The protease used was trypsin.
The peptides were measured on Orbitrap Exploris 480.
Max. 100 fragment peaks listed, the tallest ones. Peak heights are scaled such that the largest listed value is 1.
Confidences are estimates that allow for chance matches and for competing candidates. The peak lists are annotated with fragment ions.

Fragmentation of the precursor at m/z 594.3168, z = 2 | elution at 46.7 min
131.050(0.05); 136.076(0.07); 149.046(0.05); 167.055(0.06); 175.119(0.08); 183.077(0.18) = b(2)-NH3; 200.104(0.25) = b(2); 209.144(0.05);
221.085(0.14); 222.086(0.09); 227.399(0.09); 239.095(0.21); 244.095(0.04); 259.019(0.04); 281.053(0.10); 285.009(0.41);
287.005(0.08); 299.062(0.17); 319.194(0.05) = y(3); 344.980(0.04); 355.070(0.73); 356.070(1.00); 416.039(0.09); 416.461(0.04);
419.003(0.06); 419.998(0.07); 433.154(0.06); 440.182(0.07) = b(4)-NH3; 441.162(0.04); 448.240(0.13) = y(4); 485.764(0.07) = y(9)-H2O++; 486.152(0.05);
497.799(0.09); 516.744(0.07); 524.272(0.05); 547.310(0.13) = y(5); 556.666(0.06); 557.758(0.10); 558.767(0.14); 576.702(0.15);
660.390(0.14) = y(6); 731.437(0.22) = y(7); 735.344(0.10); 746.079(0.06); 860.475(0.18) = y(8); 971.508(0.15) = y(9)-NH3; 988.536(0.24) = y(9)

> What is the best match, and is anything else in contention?
AQQEALVETAK
Posterior probability: 99%

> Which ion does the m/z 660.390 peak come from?
The signal at m/z 660.390 corresponds to y(6), namely the last 6 residues (LVETAK), charge 1+.

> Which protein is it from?
Carbamate kinase (arcC, A0A0H2ZQF0), residues 24 to 34.

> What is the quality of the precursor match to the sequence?
That is an error of -0.3 ppm, since the calculated m/z is 594.3170.